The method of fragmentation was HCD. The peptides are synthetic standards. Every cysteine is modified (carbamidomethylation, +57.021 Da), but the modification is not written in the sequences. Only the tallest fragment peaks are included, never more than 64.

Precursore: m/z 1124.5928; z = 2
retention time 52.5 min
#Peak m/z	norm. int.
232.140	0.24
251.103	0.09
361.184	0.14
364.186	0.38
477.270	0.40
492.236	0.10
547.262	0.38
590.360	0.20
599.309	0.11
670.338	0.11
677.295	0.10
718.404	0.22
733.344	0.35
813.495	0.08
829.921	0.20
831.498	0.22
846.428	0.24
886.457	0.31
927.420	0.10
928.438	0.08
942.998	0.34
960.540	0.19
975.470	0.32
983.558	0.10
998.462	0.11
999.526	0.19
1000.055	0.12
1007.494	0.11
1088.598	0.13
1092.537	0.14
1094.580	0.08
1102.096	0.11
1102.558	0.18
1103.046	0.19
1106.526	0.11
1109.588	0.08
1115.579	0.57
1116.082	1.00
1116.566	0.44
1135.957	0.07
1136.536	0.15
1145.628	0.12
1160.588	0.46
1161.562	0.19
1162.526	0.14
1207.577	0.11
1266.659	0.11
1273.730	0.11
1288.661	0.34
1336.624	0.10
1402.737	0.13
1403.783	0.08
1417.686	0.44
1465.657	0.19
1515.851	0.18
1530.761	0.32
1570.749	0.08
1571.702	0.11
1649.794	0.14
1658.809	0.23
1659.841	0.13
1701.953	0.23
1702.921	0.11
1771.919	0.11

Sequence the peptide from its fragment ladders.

The 2+ precursor ion, m/z 1124.5928, has neutral mass 2247.171 Da.

Series: y; read from: C-terminus; start: water plus a proton (19.018):
y2 232.140: +213.122 = a mass that would fit G + R, or N + V
y3 361.184: +129.044 = E
y4 547.262: +186.078 = W
y5 733.344: +186.082 = W
y6 846.428: +113.084 = L/I
y7 975.470: +129.042 = E
y9 1160.588: +185.118 = a mass that would fit G + K
y10 1288.661: +128.073 = Q
y11 1417.686: +129.025 = E
y12 1530.761: +113.075 = L/I
y13 1658.809: +128.048 = Q
Last y ion to MH+: 589.37 = unidentified residues

The b-ion series, read from the N-terminus, with a start of 1.007 (one proton):
b2 251.103: +250.096 = a mass that would fit S + Y
b3 364.186: +113.083 = L/I
b4 477.270: +113.084 = L/I
b5 590.360: +113.090 = L/I
b6 718.404: +128.044 = Q
b7 831.498: +113.094 = L/I
b8 960.540: +129.042 = E
b9 1088.598: +128.058 = Q
b10 1145.628: +57.030 = G
b11 1273.730: +128.102 = K
b13 1515.851: +242.121 = a mass that would fit E + L/I, or K + N, or N + Q

So far the sequence reads (250.096 Da)LLLQLEQGKELWWE(213.122 Da), with masses in place of the unread parts. L is written for L/I.

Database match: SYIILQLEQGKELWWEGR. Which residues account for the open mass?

Gap 250.096 -> SY (250.095)
Gap 213.122 -> GR (213.123)
The peptide's calculated mass is 2247.169 Da.

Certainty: 99%
Peak labels:
m/z 232.14: y2
m/z 251.10: b2
m/z 361.18: y3
m/z 364.19: b3
m/z 477.27: b4
m/z 547.26: y4
m/z 590.36: b5
m/z 718.40: b6
m/z 733.34: y5
m/z 813.50: b7-H2O
m/z 829.92: y13++
m/z 831.50: b7
m/z 846.43: y6
m/z 886.46: y14++
m/z 943.00: y15++
m/z 960.54: b8
m/z 975.47: y7
m/z 1088.60: b9
m/z 1115.58: precursor-H2O++
m/z 1116.08: precursor-NH3++
m/z 1145.63: b10
m/z 1160.59: y9
m/z 1273.73: b11
m/z 1288.66: y10
m/z 1402.74: b12
m/z 1417.69: y11
m/z 1515.85: b13
m/z 1530.76: y12
m/z 1658.81: y13
m/z 1701.95: b14
m/z 1771.92: y14